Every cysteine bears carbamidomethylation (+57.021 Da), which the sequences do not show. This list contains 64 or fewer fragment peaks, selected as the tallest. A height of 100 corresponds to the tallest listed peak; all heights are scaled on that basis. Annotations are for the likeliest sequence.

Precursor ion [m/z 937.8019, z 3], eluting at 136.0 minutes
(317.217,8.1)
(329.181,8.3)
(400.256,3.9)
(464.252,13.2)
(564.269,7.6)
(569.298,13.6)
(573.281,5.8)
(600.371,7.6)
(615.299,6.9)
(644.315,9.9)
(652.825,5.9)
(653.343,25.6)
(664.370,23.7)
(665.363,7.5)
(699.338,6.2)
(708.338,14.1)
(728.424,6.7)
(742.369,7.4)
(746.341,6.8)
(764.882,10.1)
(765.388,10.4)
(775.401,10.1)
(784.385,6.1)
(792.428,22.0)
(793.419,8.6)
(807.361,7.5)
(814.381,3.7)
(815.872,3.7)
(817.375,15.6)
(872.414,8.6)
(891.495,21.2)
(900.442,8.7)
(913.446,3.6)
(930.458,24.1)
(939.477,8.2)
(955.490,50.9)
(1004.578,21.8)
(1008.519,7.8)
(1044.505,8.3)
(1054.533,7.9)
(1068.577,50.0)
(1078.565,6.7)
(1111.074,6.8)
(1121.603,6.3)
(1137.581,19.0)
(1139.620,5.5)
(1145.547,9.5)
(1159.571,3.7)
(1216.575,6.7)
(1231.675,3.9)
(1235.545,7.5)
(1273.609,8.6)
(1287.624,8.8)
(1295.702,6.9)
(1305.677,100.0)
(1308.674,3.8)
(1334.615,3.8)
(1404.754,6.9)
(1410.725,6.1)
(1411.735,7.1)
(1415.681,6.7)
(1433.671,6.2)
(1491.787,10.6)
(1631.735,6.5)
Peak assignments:
y3+	317.22
int LNT	329.18
y4-CH4SO+	400.26
y4+	464.25
b10-H2O++	564.27
b10++	573.28
y6-CH4SO+	600.37
b5+	615.30
y6+	664.37
b6+	746.34
y7-NH3+	775.40
y7+	792.43
b14-NH3++	807.36
b14++	815.87
b7+	817.38
b15++	872.41
y8-CH4SO+	891.50
b8+	930.46
y8+	955.49
y9-CH4SO+	1004.58
b9+	1044.51
y9+	1068.58
b10+	1145.55
b11+	1273.61
y11+	1295.70
y12+	1410.73
y12+ iso1	1411.74
Suggested sequence: LKEEDMALNTQQDNILYQTVM[Oxidation]GLK - 0.99
Elemental formula: C120H199N31O42S2; Bond coverage: 16 of 23; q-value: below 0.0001; Species: Mus musculus; Measured neutral mass: 2810.384 Da; Order not shown by the fragments: L1-D5, T19-V20, G22-K24

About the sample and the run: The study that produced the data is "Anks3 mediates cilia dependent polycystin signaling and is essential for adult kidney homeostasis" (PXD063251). The sample under study is from Mus musculus. Conditions of this sample: strain: Pkd1 flox/flox; Pax8rtTA; TetOCre; material: primary kidney cell culture; extract: anti-Anks3 immunoprecipitate, 75 kDa gel band. Digestion protease: trypsin. Acquisition was done on Q Exactive Plus.